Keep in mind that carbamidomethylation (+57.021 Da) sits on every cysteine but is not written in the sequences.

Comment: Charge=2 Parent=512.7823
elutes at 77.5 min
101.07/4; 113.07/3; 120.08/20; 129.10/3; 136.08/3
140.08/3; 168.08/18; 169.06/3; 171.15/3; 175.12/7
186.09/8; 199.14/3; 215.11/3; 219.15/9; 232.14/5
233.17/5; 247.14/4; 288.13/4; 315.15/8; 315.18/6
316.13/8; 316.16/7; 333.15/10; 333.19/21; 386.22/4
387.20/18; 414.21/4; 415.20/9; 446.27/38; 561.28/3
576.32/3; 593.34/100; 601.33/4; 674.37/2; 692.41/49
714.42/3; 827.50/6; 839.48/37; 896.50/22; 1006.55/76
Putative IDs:
1) QGFVFITGR: almost certain
Modifications: none; Elemental formula: C48H73N13O12; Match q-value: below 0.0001
Marked peaks:
593.34: y5
692.41: y6
446.27: y4
839.48: y7
896.50: y8
333.19: y3
120.08: imm(F)
168.08: b2-H2O
333.15: b3
415.20: b4-NH3
219.15: internal FV-CO
316.13: b3-NH3
186.09: b2
315.15: b3-H2O
175.12: y1
316.16: y3-NH3
315.18: y3-H2O
232.14: y2
247.14: internal FV
414.21: b4-H2O
101.07: a1
169.06: b2-NH3
561.28: b5-H2O
215.11: y2-NH3
576.32: y5-NH3
674.37: b6-H2O

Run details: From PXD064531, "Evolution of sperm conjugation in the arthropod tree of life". Protein cleavage by trypsin. Measurements were performed with Orbitrap Fusion Lumos as the instrument.